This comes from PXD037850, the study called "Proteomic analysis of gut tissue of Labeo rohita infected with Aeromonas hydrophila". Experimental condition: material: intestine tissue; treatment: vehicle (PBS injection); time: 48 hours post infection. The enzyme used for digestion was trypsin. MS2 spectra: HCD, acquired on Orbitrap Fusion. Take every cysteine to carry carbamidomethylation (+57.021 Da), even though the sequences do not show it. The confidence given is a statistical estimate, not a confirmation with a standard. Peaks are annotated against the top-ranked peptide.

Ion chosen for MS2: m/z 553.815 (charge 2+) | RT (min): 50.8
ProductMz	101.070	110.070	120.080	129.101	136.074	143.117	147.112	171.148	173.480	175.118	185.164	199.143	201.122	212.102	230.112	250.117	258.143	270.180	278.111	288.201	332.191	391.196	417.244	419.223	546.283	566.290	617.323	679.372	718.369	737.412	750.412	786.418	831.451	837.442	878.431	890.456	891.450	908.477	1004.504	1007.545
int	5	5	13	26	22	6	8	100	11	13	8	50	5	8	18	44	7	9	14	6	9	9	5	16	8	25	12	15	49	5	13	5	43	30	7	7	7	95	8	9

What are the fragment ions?
y1 at 147.112; y3 at 332.191; y4 at 419.223; y5 at 566.290; y6 at 679.372; y7 at 750.412; y8 at 837.442; y9 at 908.477; y10 at 1007.545; b2 at 199.143; b3 at 270.180; y1-H2O at 129.101; y2-NH3 at 258.143; y9-NH3 at 891.450; a2 at 171.148; internal ASA-H2O at 212.102; internal ASA at 230.112; imm(Q) at 101.070; imm(F) at 120.080

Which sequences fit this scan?
VVASAIFSGQK [near certain, 99%]
Probable co-eluting peptide: NYITAEELR, 2+, precursor 554.79. Ions: y1 at 175.118; b2 at 278.111; y2 at 288.201; b3 at 391.196; y3 at 417.244; y4 at 546.283; y5 at 617.323; y6 at 718.369; y7 at 831.451